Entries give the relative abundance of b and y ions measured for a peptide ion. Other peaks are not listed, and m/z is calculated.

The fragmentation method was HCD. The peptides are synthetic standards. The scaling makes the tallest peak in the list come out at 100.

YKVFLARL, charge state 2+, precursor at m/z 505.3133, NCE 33
Mz 132.102 abundance 2 id y1
Mz 288.203 abundance 1 id y2
Mz 292.166 abundance 21 id b2
Mz 359.240 abundance 6 id y3
Mz 391.234 abundance 13 id b3
Mz 423.782 abundance 12 id y7^2
Mz 472.324 abundance 12 id y4
Mz 619.393 abundance 59 id y5
Mz 718.461 abundance 100 id y6
Mz 846.556 abundance 5 id y7

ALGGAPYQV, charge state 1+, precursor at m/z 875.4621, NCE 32
Mz 185.128 abundance 5 id b2
Mz 242.150 abundance 2 id b3
Mz 246.145 abundance 59 id y2
Mz 299.171 abundance 13 id b4
Mz 370.208 abundance 13 id b5
Mz 409.208 abundance 20 id y3
Mz 467.261 abundance 5 id b6
Mz 506.261 abundance 100 id y4
Mz 577.298 abundance 8 id y5
Mz 630.325 abundance 6 id b7
Mz 691.341 abundance 1 id y7
Mz 758.383 abundance 3 id b8

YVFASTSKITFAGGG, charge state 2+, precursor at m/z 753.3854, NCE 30
Mz 133.061 abundance 17 id y2
Mz 190.082 abundance 23 id y3
Mz 261.119 abundance 17 id y4
Mz 263.139 abundance 100 id b2
Mz 408.188 abundance 7 id y5
Mz 410.207 abundance 34 id b3
Mz 481.245 abundance 9 id b4
Mz 509.235 abundance 7 id y6
Mz 549.795 abundance 2 id b10^2
Mz 568.277 abundance 3 id b5
Mz 622.320 abundance 9 id y7
Mz 623.329 abundance 4 id b11^2
Mz 669.324 abundance 2 id b6
Mz 750.414 abundance 8 id y8
Mz 837.446 abundance 19 id y9
Mz 884.451 abundance 3 id b8
Mz 938.494 abundance 11 id y10
Mz 997.535 abundance 6 id b9
Mz 1025.526 abundance 27 id y11
Mz 1096.563 abundance 16 id y12
Mz 1098.583 abundance 8 id b10
Mz 1243.632 abundance 24 id y13
Mz 1245.651 abundance 8 id b11
Mz 1316.688 abundance 2 id b12

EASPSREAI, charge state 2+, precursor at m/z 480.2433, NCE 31
Mz 132.102 abundance 19 id y1
Mz 201.087 abundance 19 id b2
Mz 203.139 abundance 6 id y2
Mz 288.119 abundance 3 id b3
Mz 314.656 abundance 5 id b6^2
Mz 336.687 abundance 69 id y6^2
Mz 380.203 abundance 8 id y7^2
Mz 488.283 abundance 5 id y4
Mz 575.315 abundance 34 id y5
Mz 628.305 abundance 7 id b6
Mz 672.367 abundance 100 id y6
Mz 757.348 abundance 2 id b7
Mz 759.400 abundance 51 id y7
Mz 828.385 abundance 5 id b8
Mz 830.437 abundance 6 id y8

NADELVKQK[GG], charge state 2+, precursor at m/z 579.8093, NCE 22
Mz 186.087 abundance 57 id b2
Mz 261.156 abundance 32 id y1
Mz 301.114 abundance 16 id b3
Mz 389.214 abundance 20 id y2
Mz 430.157 abundance 41 id b4
Mz 487.269 abundance 22 id y7^2
Mz 517.309 abundance 100 id y3
Mz 522.788 abundance 48 id y8^2
Mz 543.241 abundance 52 id b5
Mz 616.378 abundance 88 id y4
Mz 642.309 abundance 50 id b6
Mz 729.462 abundance 46 id y5
Mz 770.404 abundance 5 id b7
Mz 858.504 abundance 36 id y6
Mz 898.463 abundance 21 id b8
Mz 973.531 abundance 70 id y7
Mz 1044.568 abundance 3 id y8

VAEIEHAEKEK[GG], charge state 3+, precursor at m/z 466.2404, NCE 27
Mz 171.113 abundance 14 id b2
Mz 261.156 abundance 6 id y1
Mz 300.155 abundance 2 id b3
Mz 390.198 abundance 3 id y2
Mz 428.220 abundance 8 id y6^2
Mz 492.741 abundance 7 id y7^2
Mz 518.293 abundance 3 id y3
Mz 549.283 abundance 15 id y8^2
Mz 613.804 abundance 57 id y9^2
Mz 647.336 abundance 6 id y4
Mz 649.323 abundance 100 id y10^2
Mz 718.373 abundance 11 id y5
Mz 855.432 abundance 7 id y6
Mz 984.474 abundance 4 id y7